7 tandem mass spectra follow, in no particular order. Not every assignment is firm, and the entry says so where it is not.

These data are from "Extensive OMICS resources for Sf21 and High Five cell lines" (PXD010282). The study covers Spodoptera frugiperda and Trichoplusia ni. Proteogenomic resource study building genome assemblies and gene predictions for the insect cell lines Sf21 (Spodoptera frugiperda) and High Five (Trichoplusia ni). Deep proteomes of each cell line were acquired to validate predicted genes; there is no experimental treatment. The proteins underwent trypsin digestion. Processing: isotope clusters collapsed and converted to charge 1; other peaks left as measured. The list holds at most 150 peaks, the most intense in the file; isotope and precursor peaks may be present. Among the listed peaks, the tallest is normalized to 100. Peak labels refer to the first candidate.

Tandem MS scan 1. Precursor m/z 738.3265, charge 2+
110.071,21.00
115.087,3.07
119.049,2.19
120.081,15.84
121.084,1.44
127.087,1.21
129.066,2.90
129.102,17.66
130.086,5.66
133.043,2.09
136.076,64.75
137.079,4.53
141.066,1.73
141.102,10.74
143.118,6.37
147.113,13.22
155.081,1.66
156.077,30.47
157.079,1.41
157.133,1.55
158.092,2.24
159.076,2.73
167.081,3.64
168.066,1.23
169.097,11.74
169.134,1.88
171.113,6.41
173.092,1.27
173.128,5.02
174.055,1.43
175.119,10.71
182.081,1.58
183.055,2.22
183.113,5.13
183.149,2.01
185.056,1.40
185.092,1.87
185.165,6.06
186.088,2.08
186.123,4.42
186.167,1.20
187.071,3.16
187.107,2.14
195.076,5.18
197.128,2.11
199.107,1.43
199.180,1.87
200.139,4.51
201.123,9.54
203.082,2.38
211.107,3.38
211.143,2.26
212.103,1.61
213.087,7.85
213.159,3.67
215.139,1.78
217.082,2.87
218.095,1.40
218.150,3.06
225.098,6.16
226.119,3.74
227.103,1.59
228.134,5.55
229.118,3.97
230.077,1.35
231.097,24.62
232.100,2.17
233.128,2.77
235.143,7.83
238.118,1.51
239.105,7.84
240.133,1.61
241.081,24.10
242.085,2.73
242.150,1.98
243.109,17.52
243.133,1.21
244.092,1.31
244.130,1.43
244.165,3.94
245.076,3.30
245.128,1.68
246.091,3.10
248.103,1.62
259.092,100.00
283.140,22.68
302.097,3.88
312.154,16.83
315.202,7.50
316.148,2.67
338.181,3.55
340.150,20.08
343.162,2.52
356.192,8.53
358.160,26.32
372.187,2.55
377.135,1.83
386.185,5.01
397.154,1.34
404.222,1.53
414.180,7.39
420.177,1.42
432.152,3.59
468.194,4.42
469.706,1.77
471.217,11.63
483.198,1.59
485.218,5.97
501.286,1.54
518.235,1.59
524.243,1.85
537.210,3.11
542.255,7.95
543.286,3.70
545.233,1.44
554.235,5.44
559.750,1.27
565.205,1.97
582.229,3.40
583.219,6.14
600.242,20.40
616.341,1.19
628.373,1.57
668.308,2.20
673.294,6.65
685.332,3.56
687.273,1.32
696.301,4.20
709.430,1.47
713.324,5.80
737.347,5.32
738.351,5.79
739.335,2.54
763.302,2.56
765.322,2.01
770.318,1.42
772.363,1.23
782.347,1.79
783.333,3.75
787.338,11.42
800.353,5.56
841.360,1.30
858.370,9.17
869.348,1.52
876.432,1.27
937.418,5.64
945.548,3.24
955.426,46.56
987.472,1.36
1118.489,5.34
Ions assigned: imm H = 110.071, imm Y = 136.076, imm Y M+1 = 137.079, int. PA-CO = 141.102, y1 = 156.077, y1 M+1 = 157.079, int. AN-CO = 158.092, int. AD-CO = 159.076, int. PA = 169.097, int. LS-CO = 173.128, int. LS-H2O = 183.113, int. AN = 186.088, int. AD = 187.071, int. LS = 201.123, int. EV-H2O = 211.107, int. NM-CO = 218.095, y2-H2O = 225.098, int. EV = 229.118, a2 = 231.097, a2 M+1 = 232.100, b2-H2O = 241.081, b2-H2O M+1 = 242.085, y2 = 243.109, int. NM = 246.091, b2 = 259.092, int. PAN = 283.140, int. DLS = 316.148, y3-H2O = 338.181, b3-H2O = 340.150, y3 = 356.192, b3 = 358.160, int. PANM = 414.180, int. NMAD = 432.152, y9-NH3++ = 469.706, y4 = 471.217, int. PANMA = 485.218, y5-H2O = 524.243, y5 = 542.255, y10++ = 559.750, int. PANMAD = 600.242, y6 = 673.294, y7-NH3 = 770.318, y7 = 787.338, y8 = 858.370, y9-H2O = 937.418, y9 = 955.426, y10 = 1118.489
Possible peptides:
1) EEVYPANMADLSH (confidence 99%)
PTMs: none
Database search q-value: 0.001
Specificity: one end was not made by the enzyme

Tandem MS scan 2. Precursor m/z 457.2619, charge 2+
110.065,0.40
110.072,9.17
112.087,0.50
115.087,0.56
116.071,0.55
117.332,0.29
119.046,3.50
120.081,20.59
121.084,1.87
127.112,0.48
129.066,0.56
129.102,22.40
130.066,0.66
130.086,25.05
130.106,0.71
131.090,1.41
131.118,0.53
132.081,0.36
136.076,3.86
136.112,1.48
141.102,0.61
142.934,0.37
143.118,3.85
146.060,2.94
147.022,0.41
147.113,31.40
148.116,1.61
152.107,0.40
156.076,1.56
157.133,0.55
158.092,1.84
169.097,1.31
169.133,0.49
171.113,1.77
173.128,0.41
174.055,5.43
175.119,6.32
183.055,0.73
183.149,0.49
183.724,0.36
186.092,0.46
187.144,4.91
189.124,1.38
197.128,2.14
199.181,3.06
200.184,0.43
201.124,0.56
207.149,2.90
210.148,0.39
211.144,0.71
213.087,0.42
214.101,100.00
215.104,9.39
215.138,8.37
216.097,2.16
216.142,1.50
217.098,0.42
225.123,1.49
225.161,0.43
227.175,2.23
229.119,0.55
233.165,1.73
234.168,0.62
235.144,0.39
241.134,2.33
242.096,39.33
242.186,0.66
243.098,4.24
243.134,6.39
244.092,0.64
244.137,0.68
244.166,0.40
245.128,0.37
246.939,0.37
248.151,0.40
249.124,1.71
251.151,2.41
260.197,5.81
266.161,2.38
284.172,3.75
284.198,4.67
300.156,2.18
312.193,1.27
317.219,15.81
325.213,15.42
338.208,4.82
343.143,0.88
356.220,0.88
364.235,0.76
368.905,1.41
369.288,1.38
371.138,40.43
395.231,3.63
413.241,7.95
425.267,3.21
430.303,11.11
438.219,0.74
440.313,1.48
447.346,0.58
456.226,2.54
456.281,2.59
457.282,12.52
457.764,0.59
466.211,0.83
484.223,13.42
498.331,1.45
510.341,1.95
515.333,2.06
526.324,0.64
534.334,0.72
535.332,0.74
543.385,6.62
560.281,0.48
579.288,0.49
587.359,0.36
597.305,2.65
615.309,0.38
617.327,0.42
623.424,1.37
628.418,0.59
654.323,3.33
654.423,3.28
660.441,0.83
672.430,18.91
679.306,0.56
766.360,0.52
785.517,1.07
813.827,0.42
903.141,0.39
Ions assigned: y1-H2O = 129.102, y1-NH3 = 130.086, y1-H2O M+1 = 130.106, y1-NH3 M+1 = 131.090, y1 = 147.113, y1 M+1 = 148.116, y2-H2O = 242.186, y2 = 260.197, int. GLL = 284.198, y3 = 317.219, a4 = 343.143, b4 = 371.138, y4 = 430.303, a5 = 456.226, b5-H2O = 466.211, b5 = 484.223, y5 = 543.385, b6 = 597.305, b7 = 654.323, y7-NH3 = 654.423
Possible peptides:
1) C(+39.99)VAGLLGIK (confidence 60%)

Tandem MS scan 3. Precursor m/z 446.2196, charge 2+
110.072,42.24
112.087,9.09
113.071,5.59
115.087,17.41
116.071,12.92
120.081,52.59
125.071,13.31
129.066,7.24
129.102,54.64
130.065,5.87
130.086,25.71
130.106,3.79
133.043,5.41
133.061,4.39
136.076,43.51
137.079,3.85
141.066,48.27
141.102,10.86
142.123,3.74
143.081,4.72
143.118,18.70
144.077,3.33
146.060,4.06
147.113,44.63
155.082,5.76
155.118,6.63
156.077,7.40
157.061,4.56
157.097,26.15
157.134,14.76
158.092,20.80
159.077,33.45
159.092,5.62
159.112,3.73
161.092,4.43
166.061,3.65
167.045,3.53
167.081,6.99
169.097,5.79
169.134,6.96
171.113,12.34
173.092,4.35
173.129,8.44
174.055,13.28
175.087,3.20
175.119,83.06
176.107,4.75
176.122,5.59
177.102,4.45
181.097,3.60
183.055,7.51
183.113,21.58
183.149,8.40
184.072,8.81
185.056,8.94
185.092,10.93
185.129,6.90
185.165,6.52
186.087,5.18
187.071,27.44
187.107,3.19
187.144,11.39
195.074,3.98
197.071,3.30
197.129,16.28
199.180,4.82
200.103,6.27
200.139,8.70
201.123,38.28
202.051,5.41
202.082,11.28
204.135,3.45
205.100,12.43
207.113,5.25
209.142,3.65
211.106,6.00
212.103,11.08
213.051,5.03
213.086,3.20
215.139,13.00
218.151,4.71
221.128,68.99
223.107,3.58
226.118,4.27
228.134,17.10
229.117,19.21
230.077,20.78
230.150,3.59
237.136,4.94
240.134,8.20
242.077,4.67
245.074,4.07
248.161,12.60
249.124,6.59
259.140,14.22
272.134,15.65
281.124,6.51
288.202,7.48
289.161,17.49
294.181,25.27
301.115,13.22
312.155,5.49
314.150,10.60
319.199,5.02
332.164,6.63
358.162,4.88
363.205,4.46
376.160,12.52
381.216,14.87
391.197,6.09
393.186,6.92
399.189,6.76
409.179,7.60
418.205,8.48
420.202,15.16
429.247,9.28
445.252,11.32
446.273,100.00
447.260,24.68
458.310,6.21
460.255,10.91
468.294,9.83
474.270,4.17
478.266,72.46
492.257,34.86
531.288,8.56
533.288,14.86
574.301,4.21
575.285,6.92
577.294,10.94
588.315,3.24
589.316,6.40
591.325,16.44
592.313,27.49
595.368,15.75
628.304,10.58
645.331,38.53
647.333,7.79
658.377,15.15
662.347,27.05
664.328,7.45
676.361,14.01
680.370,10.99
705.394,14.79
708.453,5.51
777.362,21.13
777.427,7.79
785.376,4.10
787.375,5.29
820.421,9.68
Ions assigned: imm R-NH3 = 112.087, y1-NH3 = 158.092, imm W = 159.092, y1 = 175.119, y1 M+1 = 176.122, a2 = 202.082, b2-NH3 = 213.051, b2 = 230.077, b3 = 301.115, y2-NH3 = 376.160, y2 = 393.186, y3 = 492.257, y4-NH3 = 574.301, y4 = 591.325, y5-NH3 = 645.331
Possible peptides:
1) NDAVVW(+31.99)R (confidence 90%)
PTMs: dioxidation on W6
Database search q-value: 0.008

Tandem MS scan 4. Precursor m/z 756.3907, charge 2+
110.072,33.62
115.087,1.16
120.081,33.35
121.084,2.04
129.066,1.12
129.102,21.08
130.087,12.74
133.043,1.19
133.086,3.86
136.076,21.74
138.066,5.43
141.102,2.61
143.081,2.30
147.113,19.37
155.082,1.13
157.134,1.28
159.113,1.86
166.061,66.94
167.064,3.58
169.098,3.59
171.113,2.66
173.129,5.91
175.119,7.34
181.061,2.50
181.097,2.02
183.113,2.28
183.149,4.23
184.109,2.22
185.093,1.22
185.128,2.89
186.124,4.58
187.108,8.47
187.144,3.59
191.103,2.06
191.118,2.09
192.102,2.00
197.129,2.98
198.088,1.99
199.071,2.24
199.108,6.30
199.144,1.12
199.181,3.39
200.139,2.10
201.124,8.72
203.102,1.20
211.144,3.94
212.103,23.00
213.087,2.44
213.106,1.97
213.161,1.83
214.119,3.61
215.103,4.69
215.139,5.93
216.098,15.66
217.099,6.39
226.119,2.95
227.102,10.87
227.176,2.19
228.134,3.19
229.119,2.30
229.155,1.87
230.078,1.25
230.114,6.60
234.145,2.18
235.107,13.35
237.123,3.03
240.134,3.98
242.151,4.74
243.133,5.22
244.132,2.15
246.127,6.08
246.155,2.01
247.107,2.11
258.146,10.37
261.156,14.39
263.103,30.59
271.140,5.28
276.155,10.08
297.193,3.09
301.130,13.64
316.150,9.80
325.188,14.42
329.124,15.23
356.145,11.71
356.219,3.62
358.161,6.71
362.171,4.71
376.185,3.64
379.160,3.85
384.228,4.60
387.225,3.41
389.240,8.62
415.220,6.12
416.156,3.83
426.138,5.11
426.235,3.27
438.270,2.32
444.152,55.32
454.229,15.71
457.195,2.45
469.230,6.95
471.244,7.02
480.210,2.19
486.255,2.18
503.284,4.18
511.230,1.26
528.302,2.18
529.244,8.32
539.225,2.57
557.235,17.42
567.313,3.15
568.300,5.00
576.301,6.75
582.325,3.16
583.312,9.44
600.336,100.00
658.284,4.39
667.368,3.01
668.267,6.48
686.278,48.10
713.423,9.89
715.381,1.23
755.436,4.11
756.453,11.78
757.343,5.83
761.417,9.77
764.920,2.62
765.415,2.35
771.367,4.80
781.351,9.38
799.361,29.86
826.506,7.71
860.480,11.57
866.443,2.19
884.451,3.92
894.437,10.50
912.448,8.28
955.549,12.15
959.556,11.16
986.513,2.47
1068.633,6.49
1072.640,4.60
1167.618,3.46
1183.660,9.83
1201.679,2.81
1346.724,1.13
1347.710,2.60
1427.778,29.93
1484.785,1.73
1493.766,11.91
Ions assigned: imm H = 110.072, y1-H2O = 129.102, y1-NH3 = 130.087, imm Y = 136.076, a1 = 138.066, y1 = 147.113, b1 = 166.061, b1 M+1 = 167.064, int. IP-CO = 183.149, int. PN-CO = 184.109, int. LI-CO = 199.181, int. NL-CO = 200.139, int. DL-CO = 201.124, int. IP = 211.144, int. PN = 212.103, int. PN M+1 = 213.106, int. LE-CO = 215.139, int. LI = 227.176, int. NL = 228.134, int. DL = 229.119, int. LE = 243.133, y2-H2O = 258.146, y2 = 276.155, a2 = 301.130, int. IPN = 325.188, b2 = 329.124, int. LEL = 356.219, int. DLE = 358.161, y3 = 389.240, a3 = 416.156, b3-H2O = 426.138, int. LIPN = 438.270, b3 = 444.152, int. PNLE = 454.229, int. DLEL = 471.244, y4-NH3 = 486.255, y4 = 503.284, a4 = 529.244, b4-H2O = 539.225, b4 = 557.235, y5-H2O = 582.325, y5-NH3 = 583.312, y5 = 600.336, a5 = 658.284, b5-H2O = 668.267, b5 = 686.278, y6 = 713.423, a6 = 771.367, b6-H2O = 781.351, b6 = 799.361, y7 = 826.506, a7 = 884.451, b7-H2O = 894.437, b7 = 912.448, y8 = 955.549, y9 = 1068.633, y10 = 1183.660, y11 = 1346.724
Possible peptides:
1) (+27.99)-HYDLELIPNLEK (confidence 90%)
PTMs: formylation on the N-terminus
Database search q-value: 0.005

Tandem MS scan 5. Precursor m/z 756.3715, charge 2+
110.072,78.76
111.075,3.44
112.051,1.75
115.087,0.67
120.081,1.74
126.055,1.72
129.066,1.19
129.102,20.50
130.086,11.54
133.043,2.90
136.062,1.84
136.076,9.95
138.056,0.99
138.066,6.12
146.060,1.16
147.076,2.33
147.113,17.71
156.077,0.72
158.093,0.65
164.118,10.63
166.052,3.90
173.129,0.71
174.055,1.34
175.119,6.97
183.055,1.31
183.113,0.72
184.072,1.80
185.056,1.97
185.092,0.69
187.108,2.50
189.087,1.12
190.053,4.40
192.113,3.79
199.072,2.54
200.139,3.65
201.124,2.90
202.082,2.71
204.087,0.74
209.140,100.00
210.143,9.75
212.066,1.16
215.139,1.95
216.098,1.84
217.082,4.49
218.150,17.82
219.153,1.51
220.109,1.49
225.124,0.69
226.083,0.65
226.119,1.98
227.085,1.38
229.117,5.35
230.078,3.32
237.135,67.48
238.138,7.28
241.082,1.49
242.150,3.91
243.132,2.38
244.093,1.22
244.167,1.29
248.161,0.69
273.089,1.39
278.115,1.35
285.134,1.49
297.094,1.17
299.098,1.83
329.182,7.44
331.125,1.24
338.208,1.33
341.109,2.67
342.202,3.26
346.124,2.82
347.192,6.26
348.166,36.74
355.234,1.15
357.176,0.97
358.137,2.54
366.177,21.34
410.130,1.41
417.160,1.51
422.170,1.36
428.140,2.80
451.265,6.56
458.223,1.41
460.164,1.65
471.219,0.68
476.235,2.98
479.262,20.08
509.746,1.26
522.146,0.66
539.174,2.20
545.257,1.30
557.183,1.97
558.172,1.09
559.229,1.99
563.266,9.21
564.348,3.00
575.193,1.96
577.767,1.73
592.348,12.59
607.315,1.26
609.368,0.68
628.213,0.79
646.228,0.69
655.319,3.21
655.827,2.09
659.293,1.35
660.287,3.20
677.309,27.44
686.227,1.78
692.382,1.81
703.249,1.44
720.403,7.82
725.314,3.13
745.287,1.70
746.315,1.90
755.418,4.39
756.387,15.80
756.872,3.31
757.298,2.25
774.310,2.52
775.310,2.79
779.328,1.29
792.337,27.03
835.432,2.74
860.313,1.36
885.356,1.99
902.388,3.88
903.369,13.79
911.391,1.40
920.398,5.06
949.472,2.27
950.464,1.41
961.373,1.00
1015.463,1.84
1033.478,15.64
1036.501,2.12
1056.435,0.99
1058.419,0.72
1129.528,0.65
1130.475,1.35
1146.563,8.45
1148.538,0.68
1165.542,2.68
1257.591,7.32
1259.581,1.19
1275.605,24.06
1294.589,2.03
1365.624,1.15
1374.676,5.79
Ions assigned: imm H = 110.072, imm H M+1 = 111.075, y1-H2O = 129.102, y1-NH3 = 130.086, y1 = 147.113, int. NS-H2O = 184.072, int. SE-CO = 189.087, int. SE-H2O = 199.072, y2-H2O = 200.139, y2-NH3 = 201.124, int. NS = 202.082, a2 = 209.140, a2 M+1 = 210.143, int. EI-CO = 215.139, int. QN(+0.98)-CO = 216.098, int. SE = 217.082, y2 = 218.150, y2 M+1 = 219.153, int. EI-H2O = 225.124, int. VE = 229.117, int. N(+0.98)N = 230.078, b2 = 237.135, b2 M+1 = 238.138, int. LQ = 242.150, int. EI = 243.132, int. QN(+0.98) = 244.093, y3-H2O = 329.182, int. NSE = 331.125, int. VEI = 342.202, int. SEE = 346.124, y3 = 347.192, b3-H2O = 348.166, int. ILQ = 355.234, int. LQN(+0.98) = 357.176, int. QN(+0.98)N = 358.137, b3 = 366.177, int. SEEA = 417.160, a4 = 451.265, y4-H2O = 458.223, int. NSEE = 460.164, int. LQN(+0.98)N = 471.219, y4 = 476.235, b4 = 479.262, b9-H2O++ = 509.746, y5-H2O = 545.257, y5 = 563.266, a5 = 564.348, b5 = 592.348, y6-H2O = 659.293, y6-NH3 = 660.287, y6 = 677.309, b6 = 720.403, y7-NH3 = 775.310, y7 = 792.337, b7 = 835.432, y8-H2O = 902.388, y8-NH3 = 903.369, y8 = 920.398, b8 = 949.472, y9-H2O = 1015.463, y9 = 1033.478, b9 = 1036.501, y10-NH3 = 1129.528, y10 = 1146.563, b10 = 1165.542, y11-H2O = 1257.591, y11 = 1275.605, b11 = 1294.589, b12 = 1365.624, y12 = 1374.676
Possible peptides:
1) HVEILQN(+0.98)NSEEAK (confidence 99%)
PTMs: deamidation on N7
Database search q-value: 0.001

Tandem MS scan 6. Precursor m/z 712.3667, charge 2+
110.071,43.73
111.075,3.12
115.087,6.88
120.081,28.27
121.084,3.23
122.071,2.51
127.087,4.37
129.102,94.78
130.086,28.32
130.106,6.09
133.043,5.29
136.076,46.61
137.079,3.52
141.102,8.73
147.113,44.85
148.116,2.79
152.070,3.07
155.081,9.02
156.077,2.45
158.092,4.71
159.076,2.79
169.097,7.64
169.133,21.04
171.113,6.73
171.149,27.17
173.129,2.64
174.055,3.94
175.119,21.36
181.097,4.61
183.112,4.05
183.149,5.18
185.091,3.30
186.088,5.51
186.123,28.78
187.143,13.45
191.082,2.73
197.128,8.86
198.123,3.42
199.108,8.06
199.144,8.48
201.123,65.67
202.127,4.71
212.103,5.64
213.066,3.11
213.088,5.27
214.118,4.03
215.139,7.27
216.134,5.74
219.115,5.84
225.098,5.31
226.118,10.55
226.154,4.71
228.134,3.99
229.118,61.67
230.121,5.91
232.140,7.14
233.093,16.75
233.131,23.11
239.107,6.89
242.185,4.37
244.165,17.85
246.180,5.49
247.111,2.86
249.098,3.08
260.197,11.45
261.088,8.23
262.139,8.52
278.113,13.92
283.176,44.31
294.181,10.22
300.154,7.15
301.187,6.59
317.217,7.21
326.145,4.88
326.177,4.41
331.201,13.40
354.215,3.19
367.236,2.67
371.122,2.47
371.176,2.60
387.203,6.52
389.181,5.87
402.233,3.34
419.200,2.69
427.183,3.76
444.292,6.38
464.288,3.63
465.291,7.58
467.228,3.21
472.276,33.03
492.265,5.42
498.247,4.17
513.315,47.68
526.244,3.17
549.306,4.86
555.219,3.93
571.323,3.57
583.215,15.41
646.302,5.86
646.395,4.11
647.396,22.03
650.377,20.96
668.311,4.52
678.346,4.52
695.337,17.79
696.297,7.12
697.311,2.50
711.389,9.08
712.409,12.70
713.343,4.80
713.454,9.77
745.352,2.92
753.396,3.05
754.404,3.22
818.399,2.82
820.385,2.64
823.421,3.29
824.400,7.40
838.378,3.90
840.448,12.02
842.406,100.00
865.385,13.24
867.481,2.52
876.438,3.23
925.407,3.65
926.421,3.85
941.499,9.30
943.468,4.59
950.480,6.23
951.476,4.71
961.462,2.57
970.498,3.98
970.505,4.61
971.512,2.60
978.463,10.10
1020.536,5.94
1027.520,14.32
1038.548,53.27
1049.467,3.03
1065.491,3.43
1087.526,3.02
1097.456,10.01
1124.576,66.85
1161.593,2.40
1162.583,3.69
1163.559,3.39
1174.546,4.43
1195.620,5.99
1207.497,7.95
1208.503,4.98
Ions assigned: y1-H2O = 129.102, y1-NH3 = 130.086, y1-H2O M+1 = 130.106, imm C(cam) = 133.043, y1 = 147.113, y1 M+1 = 148.116, a2 = 201.123, a2 M+1 = 202.127, int. APG = 226.118, b2 = 229.118, b2 M+1 = 230.121, y2-H2O = 242.185, y2 = 260.197, int. PGK = 283.176, b3 = 300.154, int. APGK = 354.215, int. PVD(-18.01)C(+57.02)E = 583.215, int. PVD(-18.01)C(+57.02)EI = 696.297, y6 = 745.352, y7-H2O = 824.400, y7 = 842.406, y8 = 970.505, y8 M+1 = 971.512, y9 = 1027.520, y10 = 1124.576, y11 = 1195.620
Possible peptides:
1) DLAPGKPVD(-18.01)C(+57.02)EIK (confidence 75%)
2) DLAPGKPVDC(+57.02)E(-18.01)IK (confidence 15%)
The peaks do not settle the modification site.

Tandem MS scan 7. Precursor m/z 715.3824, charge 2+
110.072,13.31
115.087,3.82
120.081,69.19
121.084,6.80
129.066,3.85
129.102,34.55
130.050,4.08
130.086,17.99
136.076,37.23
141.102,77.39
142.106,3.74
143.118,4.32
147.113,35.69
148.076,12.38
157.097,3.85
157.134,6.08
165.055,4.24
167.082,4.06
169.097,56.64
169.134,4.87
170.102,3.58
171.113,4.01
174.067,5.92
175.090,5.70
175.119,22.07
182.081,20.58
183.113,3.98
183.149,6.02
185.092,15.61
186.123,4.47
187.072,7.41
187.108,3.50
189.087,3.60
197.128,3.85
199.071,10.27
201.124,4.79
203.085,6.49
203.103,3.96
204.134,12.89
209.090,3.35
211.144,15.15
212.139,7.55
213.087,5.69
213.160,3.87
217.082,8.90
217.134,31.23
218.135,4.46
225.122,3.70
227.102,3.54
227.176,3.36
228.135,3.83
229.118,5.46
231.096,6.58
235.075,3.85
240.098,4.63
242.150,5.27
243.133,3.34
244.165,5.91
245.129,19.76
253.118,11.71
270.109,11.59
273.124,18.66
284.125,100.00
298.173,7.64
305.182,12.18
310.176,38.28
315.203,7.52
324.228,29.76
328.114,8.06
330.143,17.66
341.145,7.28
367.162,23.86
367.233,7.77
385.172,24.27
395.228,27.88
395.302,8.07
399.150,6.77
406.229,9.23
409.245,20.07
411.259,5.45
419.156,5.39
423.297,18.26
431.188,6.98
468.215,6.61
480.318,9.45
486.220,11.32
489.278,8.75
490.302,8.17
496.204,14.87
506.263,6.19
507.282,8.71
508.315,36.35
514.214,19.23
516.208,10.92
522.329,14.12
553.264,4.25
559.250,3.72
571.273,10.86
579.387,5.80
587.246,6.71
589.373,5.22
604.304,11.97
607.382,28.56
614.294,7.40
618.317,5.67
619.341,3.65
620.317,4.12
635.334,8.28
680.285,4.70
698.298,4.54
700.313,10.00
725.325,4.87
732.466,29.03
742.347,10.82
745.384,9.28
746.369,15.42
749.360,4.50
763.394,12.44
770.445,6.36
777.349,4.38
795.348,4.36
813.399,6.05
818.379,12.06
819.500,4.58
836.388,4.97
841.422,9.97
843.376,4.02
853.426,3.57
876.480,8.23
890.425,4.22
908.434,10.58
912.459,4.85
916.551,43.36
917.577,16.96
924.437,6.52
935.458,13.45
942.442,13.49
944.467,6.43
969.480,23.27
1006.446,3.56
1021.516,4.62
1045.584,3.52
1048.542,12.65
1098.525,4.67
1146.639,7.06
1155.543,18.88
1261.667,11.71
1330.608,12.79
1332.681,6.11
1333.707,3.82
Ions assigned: y1-H2O = 129.102, y1-NH3 = 130.086, imm Y = 136.076, a2 = 141.102, a2 M+1 = 142.106, y1 = 147.113, b2 = 169.097, b2 M+1 = 170.102, b3 = 284.125, y2 = 310.176, int. PLL = 324.228, b4-H2O = 367.162, b4 = 385.172, int. PSPL = 395.228, y3 = 409.245, int. SPLL = 411.259, int. PLLV = 423.297, a5 = 486.220, b5-H2O = 496.204, int. PSPLL = 508.315, b5 = 514.214, y4 = 522.329, int. PSPLLV = 607.382, b7-H2O = 680.285, b7 = 698.298, y6 = 732.466, b8-H2O = 777.349, b8 = 795.348, y7 = 819.500, b9-H2O = 890.425, b9 = 908.434, y8 = 916.551, b10 = 1021.516, y9 = 1045.584, y10 = 1146.639, y11 = 1261.667
Possible peptides:
1) PADTEPSPLLVYK (confidence 99%)
PTMs: none
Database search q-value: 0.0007